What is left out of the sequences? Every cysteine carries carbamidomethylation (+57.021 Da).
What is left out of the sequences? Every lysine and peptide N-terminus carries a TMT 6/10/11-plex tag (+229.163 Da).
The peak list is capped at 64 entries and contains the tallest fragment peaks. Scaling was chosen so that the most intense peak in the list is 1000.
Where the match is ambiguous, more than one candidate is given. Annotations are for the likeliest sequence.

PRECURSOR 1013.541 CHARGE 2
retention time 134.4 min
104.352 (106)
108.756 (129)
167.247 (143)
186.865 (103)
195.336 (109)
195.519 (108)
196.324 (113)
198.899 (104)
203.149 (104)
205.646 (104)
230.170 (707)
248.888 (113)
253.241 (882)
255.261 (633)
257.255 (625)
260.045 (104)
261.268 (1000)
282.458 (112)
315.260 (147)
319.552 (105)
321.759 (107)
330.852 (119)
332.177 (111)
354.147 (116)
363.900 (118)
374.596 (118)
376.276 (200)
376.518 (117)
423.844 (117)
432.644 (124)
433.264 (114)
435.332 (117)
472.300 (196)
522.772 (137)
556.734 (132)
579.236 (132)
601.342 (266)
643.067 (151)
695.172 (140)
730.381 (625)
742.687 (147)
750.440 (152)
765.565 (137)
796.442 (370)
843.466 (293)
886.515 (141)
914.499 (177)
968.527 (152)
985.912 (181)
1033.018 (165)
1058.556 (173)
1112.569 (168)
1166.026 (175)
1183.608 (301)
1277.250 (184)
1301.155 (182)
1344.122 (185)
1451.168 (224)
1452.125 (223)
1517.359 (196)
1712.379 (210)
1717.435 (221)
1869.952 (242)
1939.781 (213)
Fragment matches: 376.276 -> y1; 796.442 -> y5; 968.527 -> y7; 1112.569 -> y9; 1183.608 -> y10; 472.300 -> b2; 601.342 -> b3; 730.381 -> b4; 843.466 -> b5; 914.499 -> b6; 1058.556 -> b8; 315.260 -> a1; 886.515 -> a6; 230.170 -> cleaved tag
Leading candidate: IEEELAGSATYAGEK (confidence 99%)
PTMs: only the fixed ones; Chemical formula: C83[13C]8H146N18[15N]2O31; Theoretical neutral mass: 2025.0672 Da; Intensity explained: 29%; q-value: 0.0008

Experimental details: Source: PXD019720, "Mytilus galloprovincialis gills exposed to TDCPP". Sample: Mytilus galloprovincialis. Sample conditions: run type: fraction series; material: gills; mixed conditions: control, solvent control (acetone) and TDCPP 10 µg/L at 7 and 28 days; extract: high pH reversed-phase peptide fraction; fraction: fraction 3. Digestion protease: trypsin. Data acquired on LTQ Orbitrap Elite.